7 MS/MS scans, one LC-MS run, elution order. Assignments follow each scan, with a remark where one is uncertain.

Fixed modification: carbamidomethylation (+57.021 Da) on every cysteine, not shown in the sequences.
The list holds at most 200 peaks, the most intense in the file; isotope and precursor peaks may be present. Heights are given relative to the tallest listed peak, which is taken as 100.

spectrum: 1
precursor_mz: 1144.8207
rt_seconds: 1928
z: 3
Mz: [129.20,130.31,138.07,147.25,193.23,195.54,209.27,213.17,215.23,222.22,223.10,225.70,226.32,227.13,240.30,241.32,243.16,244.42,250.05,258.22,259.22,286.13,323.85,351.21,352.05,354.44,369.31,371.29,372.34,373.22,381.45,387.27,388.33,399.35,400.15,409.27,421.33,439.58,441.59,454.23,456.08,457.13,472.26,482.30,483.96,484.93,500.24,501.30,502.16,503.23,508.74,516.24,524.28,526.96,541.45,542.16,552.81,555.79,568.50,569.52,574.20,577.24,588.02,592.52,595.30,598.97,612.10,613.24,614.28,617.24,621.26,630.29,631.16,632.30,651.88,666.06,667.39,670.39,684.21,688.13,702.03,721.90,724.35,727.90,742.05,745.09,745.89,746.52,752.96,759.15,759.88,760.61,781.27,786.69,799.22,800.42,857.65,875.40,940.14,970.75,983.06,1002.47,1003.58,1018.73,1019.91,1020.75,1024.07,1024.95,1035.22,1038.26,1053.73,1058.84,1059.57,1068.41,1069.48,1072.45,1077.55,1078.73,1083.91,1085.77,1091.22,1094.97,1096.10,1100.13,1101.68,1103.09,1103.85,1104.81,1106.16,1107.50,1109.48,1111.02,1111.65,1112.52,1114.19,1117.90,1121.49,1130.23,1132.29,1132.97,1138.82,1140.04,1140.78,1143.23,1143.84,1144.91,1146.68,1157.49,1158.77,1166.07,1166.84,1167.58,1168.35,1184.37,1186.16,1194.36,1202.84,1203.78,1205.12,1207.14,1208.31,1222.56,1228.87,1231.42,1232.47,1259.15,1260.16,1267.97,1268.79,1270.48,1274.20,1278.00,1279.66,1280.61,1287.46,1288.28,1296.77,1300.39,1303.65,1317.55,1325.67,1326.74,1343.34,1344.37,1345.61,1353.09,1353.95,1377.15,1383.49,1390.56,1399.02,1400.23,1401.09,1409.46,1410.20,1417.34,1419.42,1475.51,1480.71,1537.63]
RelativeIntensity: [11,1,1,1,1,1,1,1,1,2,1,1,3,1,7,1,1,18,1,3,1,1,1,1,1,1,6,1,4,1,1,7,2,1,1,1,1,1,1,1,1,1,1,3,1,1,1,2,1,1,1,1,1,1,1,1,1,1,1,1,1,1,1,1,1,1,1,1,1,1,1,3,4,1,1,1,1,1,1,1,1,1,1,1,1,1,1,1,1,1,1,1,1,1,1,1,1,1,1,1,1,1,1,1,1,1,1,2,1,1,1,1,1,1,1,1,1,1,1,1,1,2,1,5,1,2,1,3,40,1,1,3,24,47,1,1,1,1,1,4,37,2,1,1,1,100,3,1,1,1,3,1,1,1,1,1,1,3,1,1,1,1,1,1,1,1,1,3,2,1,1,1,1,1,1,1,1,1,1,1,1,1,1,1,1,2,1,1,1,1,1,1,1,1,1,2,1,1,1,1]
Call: QENGSKSSSQLGGNTESSESSETCSSKSHDGDK via the M+1 peak
Probability: 0.35
Labelled peaks: y1-H2O at 129.20, y1 at 147.25, b2-H2O at 240.30, b2 at 258.22, b3 at 372.34, b3 13C at 373.22, b13^2+ at 631.16, b22^2+ at 1106.16, precursor-H2O^3+ at 1138.82, b12 at 1203.78

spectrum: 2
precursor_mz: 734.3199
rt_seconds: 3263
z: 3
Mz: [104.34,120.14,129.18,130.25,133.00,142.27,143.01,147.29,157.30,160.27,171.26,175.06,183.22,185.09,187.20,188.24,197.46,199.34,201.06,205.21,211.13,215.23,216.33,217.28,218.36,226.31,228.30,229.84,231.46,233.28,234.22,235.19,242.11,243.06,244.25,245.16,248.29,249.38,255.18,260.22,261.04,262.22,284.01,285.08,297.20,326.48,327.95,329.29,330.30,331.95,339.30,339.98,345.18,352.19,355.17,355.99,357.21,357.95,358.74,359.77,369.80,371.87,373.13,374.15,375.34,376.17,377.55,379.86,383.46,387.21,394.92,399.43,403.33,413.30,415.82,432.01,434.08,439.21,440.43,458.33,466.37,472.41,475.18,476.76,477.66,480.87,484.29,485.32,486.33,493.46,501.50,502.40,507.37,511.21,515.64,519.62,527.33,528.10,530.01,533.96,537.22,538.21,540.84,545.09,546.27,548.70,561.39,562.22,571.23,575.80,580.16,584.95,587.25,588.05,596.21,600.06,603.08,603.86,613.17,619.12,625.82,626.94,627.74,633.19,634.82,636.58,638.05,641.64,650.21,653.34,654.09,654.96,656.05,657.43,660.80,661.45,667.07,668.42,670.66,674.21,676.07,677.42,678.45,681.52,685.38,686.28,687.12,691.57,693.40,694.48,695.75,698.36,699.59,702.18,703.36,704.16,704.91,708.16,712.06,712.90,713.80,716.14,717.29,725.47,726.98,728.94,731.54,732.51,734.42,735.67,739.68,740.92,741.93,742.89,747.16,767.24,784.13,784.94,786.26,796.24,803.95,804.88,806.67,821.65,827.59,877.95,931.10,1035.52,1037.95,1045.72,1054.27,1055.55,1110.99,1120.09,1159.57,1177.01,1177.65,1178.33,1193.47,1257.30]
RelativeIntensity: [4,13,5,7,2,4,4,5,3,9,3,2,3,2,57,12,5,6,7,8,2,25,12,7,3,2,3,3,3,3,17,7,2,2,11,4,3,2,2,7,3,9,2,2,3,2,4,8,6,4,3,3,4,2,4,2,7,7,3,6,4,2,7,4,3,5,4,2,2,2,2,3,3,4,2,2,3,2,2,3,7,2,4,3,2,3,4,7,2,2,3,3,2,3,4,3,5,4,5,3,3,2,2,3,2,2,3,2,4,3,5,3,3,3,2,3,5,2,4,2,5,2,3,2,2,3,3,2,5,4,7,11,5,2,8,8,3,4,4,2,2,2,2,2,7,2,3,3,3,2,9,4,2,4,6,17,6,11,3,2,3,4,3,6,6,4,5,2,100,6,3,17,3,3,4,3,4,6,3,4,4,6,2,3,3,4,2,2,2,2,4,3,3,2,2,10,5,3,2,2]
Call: EGEWECAVCSVQNESSSLK via the M+2 peak
Probability: 0.45
Labelled peaks: y1-H2O at 129.18, y1 at 147.29, b2 at 187.20, y2 at 260.22, y3-H2O at 329.29, y6 at 650.21, y13^2+ at 704.91, y14^2+ at 784.94

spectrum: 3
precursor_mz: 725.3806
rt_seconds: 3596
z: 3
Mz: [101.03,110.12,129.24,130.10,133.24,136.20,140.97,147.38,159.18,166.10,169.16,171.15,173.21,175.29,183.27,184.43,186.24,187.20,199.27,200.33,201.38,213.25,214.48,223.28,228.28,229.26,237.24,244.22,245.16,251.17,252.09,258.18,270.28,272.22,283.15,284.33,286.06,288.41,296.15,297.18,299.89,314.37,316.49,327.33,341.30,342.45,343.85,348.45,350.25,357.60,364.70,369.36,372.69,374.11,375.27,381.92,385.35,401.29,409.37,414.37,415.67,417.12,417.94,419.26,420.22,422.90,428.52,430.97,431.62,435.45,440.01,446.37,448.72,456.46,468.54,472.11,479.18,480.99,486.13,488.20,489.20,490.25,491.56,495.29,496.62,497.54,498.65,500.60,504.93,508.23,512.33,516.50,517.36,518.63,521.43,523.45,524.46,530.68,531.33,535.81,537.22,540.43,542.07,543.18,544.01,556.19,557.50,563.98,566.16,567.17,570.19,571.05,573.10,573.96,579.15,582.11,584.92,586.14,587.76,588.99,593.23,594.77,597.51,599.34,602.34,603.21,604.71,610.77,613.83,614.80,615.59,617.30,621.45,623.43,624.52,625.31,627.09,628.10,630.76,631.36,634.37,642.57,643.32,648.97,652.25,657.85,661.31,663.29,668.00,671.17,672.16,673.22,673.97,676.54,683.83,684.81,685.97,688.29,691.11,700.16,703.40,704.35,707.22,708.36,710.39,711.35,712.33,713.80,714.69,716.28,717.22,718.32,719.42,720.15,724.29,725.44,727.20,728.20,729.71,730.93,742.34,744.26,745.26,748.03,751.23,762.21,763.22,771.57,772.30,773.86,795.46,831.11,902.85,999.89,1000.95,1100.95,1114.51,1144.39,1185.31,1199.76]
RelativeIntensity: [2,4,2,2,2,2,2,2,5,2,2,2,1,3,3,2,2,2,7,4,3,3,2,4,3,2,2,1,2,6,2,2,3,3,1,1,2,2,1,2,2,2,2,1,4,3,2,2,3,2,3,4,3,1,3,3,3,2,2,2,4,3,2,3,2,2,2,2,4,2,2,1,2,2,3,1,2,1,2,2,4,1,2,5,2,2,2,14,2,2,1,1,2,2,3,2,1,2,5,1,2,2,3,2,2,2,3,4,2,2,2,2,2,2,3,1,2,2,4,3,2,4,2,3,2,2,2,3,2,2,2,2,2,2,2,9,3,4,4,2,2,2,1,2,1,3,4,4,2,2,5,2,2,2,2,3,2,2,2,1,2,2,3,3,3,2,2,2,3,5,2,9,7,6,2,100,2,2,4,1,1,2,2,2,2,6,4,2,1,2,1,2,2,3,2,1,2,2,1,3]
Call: CKDISSAVQANPALTELSLR via the M+1 peak
Probability: 0.45
Other contenders: CKDISSAVQAN[Deamidated]PALTELSLR (0.35); CKDISSAVQ[Deamidated]ANPALTELSLR (0.10)
Labelled peaks, taking the likeliest candidate: y3 at 375.27, y4 at 488.20, b9^2+ at 495.29, y9^2+ at 500.60, y10^2+ at 557.50, y5 at 617.30, b13^2+ at 672.16, y6 at 718.32, b7 at 762.21, b7 13C at 763.22

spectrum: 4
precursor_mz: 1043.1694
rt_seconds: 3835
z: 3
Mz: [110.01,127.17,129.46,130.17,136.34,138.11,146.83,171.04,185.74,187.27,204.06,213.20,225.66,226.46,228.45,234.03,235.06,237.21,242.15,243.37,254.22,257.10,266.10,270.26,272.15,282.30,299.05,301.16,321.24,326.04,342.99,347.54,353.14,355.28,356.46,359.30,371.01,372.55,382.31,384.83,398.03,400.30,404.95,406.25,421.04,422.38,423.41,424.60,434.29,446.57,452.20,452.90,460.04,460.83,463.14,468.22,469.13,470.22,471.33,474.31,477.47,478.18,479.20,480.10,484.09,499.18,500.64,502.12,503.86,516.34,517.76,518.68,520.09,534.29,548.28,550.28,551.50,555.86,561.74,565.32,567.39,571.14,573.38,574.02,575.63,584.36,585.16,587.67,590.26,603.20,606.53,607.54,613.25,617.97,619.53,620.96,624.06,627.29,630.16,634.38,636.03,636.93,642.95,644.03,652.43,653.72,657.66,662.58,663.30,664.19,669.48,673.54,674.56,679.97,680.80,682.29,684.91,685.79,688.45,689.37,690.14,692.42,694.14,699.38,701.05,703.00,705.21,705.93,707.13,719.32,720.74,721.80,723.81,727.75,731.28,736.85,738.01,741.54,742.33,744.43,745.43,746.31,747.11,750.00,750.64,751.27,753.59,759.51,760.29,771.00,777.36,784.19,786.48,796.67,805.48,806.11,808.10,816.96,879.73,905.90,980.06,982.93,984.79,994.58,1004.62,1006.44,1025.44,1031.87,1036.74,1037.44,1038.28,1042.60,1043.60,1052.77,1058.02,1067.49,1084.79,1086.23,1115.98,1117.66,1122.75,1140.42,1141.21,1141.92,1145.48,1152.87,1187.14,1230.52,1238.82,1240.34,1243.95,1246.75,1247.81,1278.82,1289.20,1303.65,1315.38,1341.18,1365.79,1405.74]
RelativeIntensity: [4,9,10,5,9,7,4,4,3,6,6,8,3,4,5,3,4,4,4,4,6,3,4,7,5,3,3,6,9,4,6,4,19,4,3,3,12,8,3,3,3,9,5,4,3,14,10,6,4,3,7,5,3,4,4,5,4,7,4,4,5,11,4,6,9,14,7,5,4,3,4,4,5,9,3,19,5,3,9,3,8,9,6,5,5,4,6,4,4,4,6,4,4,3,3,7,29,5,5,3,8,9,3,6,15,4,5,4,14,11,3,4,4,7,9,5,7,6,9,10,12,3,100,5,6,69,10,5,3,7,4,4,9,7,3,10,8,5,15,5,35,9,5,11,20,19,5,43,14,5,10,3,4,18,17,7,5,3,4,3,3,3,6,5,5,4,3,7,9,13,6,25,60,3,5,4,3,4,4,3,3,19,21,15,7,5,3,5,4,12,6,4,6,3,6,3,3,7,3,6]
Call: KGDVVHCWYTGTLPDGTVFDTNIQTSSK via the M+1 peak
Probability: 0.90
Intensity explained: 21% | Backbone bonds with an ion: 14 of 27 | Residues whose order the peaks leave open: K1-D3, H6-Y9, T10-G11, P14-V18, F19-T21, S27-K28
Labelled peaks: immonium H at 110.01, y2 at 234.03, b3 at 301.16, y3 at 321.24, b4 at 400.30, y4 at 422.38, b5 at 499.18, y5 at 550.28, b10^2+ or b17-H2O^3+ at 624.06, b11^2+ at 652.43, y6 at 663.30, b12^2+ at 703.00, b20^3+ or b13-H2O^2+ at 750.64, b13^2+ at 759.51, y7 at 777.36, y15^2+ at 805.48, y10 at 1140.42, b9 at 1145.48, b11 at 1303.65

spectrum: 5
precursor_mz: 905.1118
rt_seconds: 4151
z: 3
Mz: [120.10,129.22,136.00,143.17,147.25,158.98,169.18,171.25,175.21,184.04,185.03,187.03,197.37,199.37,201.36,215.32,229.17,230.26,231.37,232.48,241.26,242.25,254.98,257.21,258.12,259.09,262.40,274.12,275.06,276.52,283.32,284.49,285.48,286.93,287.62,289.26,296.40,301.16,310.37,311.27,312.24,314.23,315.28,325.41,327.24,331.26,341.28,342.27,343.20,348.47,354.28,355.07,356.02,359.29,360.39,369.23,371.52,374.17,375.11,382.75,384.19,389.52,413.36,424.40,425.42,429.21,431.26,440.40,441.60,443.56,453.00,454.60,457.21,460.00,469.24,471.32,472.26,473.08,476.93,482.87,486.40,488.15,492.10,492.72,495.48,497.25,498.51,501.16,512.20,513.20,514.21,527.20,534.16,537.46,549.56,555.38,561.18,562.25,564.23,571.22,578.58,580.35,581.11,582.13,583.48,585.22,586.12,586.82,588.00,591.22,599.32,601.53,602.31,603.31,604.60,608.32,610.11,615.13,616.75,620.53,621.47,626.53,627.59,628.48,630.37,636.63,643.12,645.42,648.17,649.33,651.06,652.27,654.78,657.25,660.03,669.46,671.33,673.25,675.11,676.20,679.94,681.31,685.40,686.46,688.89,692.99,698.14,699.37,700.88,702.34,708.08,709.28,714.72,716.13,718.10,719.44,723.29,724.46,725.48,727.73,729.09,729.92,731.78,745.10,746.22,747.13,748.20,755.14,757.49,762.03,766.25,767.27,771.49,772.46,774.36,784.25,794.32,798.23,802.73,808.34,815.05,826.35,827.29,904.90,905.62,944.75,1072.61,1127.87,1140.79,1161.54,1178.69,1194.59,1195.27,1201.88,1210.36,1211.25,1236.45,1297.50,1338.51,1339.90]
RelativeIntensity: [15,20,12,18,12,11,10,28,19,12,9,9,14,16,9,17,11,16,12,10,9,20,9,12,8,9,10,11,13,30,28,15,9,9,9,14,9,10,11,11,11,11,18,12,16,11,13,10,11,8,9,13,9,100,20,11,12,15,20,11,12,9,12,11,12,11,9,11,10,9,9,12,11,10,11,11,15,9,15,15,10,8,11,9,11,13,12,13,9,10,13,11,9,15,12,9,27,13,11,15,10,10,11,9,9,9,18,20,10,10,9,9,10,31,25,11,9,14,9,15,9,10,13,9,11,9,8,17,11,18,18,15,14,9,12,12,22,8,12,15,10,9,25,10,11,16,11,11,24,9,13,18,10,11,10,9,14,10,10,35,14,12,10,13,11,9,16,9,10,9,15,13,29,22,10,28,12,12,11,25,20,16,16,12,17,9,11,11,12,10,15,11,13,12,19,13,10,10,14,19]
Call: ELSIHFVPGCCQLVEEEVNIPSR via the M+1 peak
Probability: 0.85
Intensity explained: 10% | Backbone bonds with an ion: 8 of 22 | Residues whose order the peaks leave open: E1-H5, V7-C11, L13-V14, V18-I20, P21-S22
Labelled peaks: immonium F at 120.10, y1 at 175.21, y3 at 359.29, y3 13C at 360.39, b5 at 580.35, y11^2+ at 643.12, b11^2+ at 651.06, y6 at 685.40, y6 13C at 686.46, b6 at 727.73, y9 at 1072.61

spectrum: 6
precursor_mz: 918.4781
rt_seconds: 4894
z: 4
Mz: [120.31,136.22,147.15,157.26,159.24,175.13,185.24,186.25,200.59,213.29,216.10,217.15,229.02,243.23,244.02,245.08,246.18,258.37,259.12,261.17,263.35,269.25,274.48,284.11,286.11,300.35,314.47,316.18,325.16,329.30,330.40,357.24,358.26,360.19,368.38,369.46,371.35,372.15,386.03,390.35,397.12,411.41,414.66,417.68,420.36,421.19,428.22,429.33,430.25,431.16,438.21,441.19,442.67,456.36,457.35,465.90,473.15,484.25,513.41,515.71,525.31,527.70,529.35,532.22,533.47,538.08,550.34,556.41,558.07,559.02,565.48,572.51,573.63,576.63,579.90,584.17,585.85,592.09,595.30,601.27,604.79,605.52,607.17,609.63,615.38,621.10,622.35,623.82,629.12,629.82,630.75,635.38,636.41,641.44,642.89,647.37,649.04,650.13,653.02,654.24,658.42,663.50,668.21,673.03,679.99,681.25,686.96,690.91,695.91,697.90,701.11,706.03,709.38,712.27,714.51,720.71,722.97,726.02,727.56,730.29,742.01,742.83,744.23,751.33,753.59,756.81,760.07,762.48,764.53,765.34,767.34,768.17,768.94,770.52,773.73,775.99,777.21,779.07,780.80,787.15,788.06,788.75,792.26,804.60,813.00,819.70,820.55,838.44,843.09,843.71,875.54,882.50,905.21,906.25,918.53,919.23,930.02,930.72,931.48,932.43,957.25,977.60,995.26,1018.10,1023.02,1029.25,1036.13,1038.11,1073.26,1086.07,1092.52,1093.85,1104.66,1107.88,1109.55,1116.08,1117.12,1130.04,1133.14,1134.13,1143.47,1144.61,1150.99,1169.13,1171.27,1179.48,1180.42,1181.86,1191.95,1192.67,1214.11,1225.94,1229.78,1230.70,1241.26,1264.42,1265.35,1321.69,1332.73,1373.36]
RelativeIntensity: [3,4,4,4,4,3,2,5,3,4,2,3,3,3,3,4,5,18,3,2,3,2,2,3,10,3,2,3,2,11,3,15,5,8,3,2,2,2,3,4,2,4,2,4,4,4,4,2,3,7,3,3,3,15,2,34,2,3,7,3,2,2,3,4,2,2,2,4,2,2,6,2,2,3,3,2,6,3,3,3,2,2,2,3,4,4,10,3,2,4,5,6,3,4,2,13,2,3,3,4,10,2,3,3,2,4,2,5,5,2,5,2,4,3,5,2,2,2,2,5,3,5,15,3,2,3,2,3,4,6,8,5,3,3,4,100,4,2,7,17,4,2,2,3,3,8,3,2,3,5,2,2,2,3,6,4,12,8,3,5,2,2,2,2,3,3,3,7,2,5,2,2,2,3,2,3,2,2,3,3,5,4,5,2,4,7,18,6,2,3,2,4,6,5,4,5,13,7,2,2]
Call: VSGLVGPVN[Deamidated]PAACRPAELLAQEAGVALVPWGCPGTR
Probability: 0.30
Other contenders: VSGLVGPVNPAACRPAELLAQ[Deamidated]EAGVALVPWGCPGTR (0.25); VSGLVGPVNPAACRPAELLAQEAGVALVPWGCPGTR via the M+1 peak (0.10)
Labelled peaks, taking the likeliest candidate: a4 at 329.30, b4 at 357.24, b4 13C at 358.26, b5 at 456.36, b5 13C at 457.35, y8^2+ at 465.90, b6 at 513.41, y6 at 647.37, b24^2+ at 1180.42, b26^2+ at 1265.35

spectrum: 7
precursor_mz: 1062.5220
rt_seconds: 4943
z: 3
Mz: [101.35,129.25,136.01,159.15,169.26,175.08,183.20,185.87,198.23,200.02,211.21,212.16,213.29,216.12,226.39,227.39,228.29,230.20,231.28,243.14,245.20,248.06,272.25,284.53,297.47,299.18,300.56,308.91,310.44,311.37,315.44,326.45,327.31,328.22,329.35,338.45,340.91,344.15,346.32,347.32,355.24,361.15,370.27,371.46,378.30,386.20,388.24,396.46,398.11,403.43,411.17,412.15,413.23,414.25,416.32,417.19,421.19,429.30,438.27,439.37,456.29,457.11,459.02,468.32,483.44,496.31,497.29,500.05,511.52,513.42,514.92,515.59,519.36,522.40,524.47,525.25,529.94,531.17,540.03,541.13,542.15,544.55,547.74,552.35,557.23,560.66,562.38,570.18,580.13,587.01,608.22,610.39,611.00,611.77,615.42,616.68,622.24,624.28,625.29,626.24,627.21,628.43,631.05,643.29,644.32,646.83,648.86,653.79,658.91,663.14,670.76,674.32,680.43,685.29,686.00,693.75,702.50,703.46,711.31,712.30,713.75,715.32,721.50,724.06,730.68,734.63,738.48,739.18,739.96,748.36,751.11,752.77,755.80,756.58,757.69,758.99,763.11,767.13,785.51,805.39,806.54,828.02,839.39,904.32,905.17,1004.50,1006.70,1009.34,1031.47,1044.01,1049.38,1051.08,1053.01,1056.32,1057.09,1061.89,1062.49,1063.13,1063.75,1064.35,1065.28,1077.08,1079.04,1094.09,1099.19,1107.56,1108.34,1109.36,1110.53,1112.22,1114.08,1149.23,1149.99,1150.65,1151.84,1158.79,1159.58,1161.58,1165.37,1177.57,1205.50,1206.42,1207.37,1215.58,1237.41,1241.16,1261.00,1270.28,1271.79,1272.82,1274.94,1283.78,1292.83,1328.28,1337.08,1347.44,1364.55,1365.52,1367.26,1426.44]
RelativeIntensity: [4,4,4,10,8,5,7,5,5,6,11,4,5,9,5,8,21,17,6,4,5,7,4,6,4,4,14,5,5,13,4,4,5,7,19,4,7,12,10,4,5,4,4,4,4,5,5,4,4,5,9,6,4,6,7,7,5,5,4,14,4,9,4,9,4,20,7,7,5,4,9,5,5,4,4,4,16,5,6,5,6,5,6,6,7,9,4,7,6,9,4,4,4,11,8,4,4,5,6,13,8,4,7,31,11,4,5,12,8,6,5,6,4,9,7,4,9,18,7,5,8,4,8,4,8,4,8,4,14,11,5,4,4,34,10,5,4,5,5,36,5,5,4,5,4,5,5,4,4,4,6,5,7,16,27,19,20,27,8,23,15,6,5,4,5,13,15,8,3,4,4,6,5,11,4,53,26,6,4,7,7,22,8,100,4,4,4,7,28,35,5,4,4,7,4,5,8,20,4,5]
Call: VLSASEVAALSSPASCAPHTAGKTGMEENRR via the M+1 peak
Probability: 0.65
Labelled peaks: y1 at 175.08, b2 at 213.29, y5 at 703.46, precursor-H2O^3+ at 1056.32, y10 at 1177.57, b14 at 1283.78, y26^2+ at 1364.55

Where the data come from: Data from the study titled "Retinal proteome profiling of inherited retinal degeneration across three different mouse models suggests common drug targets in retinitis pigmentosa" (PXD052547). The biological material was derived from Mus musculus. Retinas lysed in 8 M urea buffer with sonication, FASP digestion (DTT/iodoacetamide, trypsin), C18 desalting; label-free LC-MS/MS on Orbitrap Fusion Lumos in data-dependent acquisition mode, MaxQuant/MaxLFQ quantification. The sample: material: retina; genotype: RhoP23H/WT heterozygous; health: retinitis pigmentosa model (autosomal dominant). Proteins were cut into peptides with trypsin. Spectra from Orbitrap Fusion Lumos, fragmentation method HCD. Low-resolution MS/MS; allow 0.5 m/z on fragment masses.